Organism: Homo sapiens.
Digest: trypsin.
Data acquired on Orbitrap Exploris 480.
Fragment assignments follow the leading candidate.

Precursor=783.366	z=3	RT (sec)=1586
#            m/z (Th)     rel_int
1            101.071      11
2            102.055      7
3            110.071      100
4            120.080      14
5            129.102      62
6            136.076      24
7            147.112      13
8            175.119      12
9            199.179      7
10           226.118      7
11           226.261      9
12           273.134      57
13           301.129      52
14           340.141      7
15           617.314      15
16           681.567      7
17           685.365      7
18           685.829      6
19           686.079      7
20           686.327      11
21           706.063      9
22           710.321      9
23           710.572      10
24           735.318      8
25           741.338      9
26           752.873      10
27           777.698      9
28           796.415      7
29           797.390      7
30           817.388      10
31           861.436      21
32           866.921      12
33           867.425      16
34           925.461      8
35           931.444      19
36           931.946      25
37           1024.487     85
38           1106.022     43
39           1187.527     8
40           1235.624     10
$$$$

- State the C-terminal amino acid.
  It is arginine (R).

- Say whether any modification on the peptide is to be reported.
  Yes. To be listed: carbamidomethylation on C18.

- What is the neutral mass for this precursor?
  2347.076 Da, where the mass equals 3 times (m/z − 1.00728).

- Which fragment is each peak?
  102.055 = immonium E | 110.071 = immonium H | 136.076 = immonium Y | 175.119 = y1 | 273.134 = a2 | 301.129 = b2 | 617.314 = y10^2+ | 735.318 = b12-H2O^2+ | 752.873 = y13^2+ | 777.698 = prec-NH3^3+ | 817.388 = y14^2+ | 861.436 = y7 | 866.921 = y15^2+ | 867.425 = y15^2+ 13C | 931.444 = y16^2+ | 931.946 = y16^2+ 13C | 1024.487 = y17^2+ | 1106.022 = y18^2+

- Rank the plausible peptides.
  HYWEVEVGDRTDWAIGVC[Carbamidomethyl]R (confidence 0.99)

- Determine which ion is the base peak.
  The ion observed at m/z 110.071 is immonium H. It represents the immonium ion of histidine.

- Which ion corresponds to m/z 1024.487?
  It is y17^2+ at m/z 1024.487: the last 17 residues (WEVEVGDRTDWAIGVCR), charge 2+.